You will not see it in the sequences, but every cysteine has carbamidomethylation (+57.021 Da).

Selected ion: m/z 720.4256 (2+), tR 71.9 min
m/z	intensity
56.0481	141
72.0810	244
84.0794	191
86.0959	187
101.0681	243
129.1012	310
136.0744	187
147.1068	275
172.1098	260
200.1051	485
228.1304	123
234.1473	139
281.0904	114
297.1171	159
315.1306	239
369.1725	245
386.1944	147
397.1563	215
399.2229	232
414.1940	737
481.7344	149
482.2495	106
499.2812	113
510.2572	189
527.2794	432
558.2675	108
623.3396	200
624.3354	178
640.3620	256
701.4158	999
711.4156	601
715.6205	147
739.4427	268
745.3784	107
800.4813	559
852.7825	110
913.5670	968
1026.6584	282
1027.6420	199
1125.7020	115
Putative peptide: QADVIIVPGTIVSK (confidence 99%)
Precursor error: -2.0 ppm
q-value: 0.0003
Protein match: NADH dehydrogenase (nuoB, I3R385)
Location: 99-112
Observed mass: 1438.837 Da
Residues whose order the peaks leave open: Q1-A2, P8-V12, S13-K14
Peak identities: 72.0810 imm(V) | 84.0794 imm(K-NH3) | 86.0959 imm(L/I) | 129.1012 y1-H2O | 172.1098 a2 | 200.1051 b2 | 234.1473 y2 | 297.1171 b3-H2O | 315.1306 b3 | 399.2229 int. ADVI | 414.1940 b4 | 499.2812 a5 | 510.2572 b5-NH3 | 527.2794 b5 | 623.3396 b6-NH3 | 640.3620 b6 | 701.4158 y7 | 711.4156 p-H2O++ | 739.4427 b7 | 800.4813 y8 | 913.5670 y9 | 1026.6584 y10 | 1125.7020 y11

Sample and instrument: Material from Haloferax mediterranei ATCC 33500 was analysed. Membrane pellet solubilised with Triton X-100, enriched by DEAE-Sepharose then Q-Sepharose; TCA precipitation, reduction, alkylation, trypsin in-solution digestion, C18 desalting; Agilent 1290 LC with AdvanceBio peptide mapping column, 6550 QTOF, positive ESI, Auto MS/MS top 20. Conditions of this sample: strain: R-4 (ATCC 33500); material: membrane fraction (detergent micelles); genotype: wild type; treatment: anaerobic with 50 mM nitrate (denitrifying); time: 6 days anaerobic incubation; medium: 20% salt water with 0.5% yeast extract; extract: Triton X-100 solubilised membrane proteins; method: reversed-phase peptide LC, positive ESI QTOF, Auto MS/MS. Proteolysis was carried out with trypsin. Fragment ions were generated by CID.